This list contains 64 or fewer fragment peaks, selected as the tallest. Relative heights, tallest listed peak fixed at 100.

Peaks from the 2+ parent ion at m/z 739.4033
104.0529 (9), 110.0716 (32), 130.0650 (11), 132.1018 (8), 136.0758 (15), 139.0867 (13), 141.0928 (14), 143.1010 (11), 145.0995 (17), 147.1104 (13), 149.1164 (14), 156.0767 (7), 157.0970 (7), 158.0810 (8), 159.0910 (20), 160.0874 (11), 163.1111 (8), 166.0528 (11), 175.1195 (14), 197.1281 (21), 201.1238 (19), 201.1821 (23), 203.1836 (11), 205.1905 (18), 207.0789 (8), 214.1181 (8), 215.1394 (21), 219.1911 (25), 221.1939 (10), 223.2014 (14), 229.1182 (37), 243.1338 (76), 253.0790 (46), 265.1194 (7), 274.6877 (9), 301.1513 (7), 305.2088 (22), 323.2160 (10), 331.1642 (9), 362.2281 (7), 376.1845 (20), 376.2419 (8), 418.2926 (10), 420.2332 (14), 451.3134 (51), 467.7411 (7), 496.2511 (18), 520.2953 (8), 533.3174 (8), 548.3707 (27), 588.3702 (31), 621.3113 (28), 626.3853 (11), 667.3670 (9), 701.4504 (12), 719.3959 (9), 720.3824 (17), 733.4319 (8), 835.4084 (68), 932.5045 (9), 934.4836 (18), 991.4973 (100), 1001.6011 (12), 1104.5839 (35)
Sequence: (+304.21)-GSGDVDVGLLEL
Confidence in the match: firm, 99%
Modified residues: an iTRAQ 8-plex tag on the N-terminus; Chemical formula: C57[13C]7H108N15[15N]O23; Monoisotopic mass: 1476.7978 Da; Share of listed intensity explained: 29%; Bond coverage: 7 of 11; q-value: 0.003; Neutral mass: 1476.792 Da; Stretches of unproven order: G1-D4, L10-E11
Fragment assignments: {"132.10": "y1", "243.13": "y2-H2O", "621.31": "b4", "720.38": "b5", "835.41": "b6", "934.48": "b7", "991.50": "b8", "1104.58": "b9"}

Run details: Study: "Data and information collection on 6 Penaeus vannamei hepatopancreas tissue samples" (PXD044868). The sample under study is from Penaeus vannamei. Recorded for this sample: material: hepatopancreas; treatment: white spot syndrome virus infection; time: 12 h post infection. Enzymatic digestion was performed using trypsin. Data acquired on Q Exactive HF.